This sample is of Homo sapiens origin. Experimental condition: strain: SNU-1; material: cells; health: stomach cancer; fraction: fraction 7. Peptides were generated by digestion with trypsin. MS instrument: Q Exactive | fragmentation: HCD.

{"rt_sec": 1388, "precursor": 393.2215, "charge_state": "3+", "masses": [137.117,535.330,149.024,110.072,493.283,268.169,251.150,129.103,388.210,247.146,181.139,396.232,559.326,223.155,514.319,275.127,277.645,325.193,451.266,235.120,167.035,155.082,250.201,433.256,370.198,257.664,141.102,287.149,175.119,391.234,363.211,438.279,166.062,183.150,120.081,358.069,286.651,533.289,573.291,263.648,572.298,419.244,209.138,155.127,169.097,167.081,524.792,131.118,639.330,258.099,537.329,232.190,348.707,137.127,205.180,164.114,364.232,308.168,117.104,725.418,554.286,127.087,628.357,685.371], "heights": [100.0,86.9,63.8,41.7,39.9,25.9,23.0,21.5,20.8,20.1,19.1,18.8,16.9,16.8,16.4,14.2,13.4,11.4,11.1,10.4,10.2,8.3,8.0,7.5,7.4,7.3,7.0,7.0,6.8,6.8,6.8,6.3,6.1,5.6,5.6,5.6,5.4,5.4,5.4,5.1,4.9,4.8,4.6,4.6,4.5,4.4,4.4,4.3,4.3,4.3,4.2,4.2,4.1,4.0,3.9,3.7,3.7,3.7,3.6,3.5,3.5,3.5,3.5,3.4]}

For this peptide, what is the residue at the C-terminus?
R = arginine.

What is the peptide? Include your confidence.
IHHPSLPASGR(+6.02) (very strong)

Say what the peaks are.
181.139 y1 +R(+6.02) | 325.193 y3 +SG | 396.232 y4 +A | 493.283 y5 +P | 247.146 y5^2 | 251.150 b2 +IH | 388.210 b3 +H | 572.298 b5 +PS | 286.651 b5^2 | 164.114 y1-NH3 | 308.168 y3-NH3 | 370.198 b3-H2O | 554.286 b5-H2O | 277.645 b5-H2O^2 | 223.155 a2 | 110.072 immonium H

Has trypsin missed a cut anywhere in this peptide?
None were missed.

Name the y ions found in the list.
y1, y3, y4 and y5.

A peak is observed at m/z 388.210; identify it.
m/z 388.210, ion b3, the first 3 residues (IHH), charge 1+.